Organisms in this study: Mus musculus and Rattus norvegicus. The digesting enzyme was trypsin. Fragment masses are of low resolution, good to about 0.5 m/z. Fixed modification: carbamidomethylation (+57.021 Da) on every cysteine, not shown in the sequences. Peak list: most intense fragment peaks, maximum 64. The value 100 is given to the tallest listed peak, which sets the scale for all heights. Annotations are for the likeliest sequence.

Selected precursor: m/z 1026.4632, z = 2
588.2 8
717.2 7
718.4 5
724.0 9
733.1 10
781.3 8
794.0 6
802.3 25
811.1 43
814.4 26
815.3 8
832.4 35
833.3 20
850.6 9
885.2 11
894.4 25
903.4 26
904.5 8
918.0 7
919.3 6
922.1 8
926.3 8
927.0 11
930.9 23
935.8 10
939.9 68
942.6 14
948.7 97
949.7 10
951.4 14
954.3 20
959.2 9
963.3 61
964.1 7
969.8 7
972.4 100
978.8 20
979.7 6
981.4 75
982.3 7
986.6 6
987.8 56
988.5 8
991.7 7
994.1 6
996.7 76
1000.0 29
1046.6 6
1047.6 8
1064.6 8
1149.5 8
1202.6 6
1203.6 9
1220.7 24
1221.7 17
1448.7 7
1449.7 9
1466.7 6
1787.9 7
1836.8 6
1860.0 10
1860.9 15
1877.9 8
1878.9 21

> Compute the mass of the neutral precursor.
Neutral mass = 2 × (m/z − 1.00728) = 2050.912 Da.

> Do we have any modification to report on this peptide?
No.

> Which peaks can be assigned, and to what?
* 903.4 = y7
* 811.1 = y13(2+)
* 948.7 = y15(2+)
* 588.2 = b5
* 717.2 = b6
* 919.3 = b8
* 1149.5 = b10
* 1448.7 = b13
* 724.0 = y12-H2O(2+)
* 1878.9 = y15-NH3
* 814.4 = b7-H2O
* 1860.0 = b16-H2O
* 1860.9 = b16-NH3
* 733.1 = y12(2+) or y5
* 832.4 = y6 or b7
* 939.9 = b16(2+) or y15-H2O(2+)
* 1203.6 = y10-NH3 or b11-NH3
* 1220.7 = y10 or b11
* 904.5 = y7 13C

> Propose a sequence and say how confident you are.
VGCDREDSTEAVECLRR
Probability: 0.99

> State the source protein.
Neuroligin-2 (Nlgn2, Q69ZK9, Mus musculus), residues 315 to 331; the same sequence is also encoded elsewhere (other genes: 1).

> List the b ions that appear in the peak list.
b5, b6, b8, b10 and b13.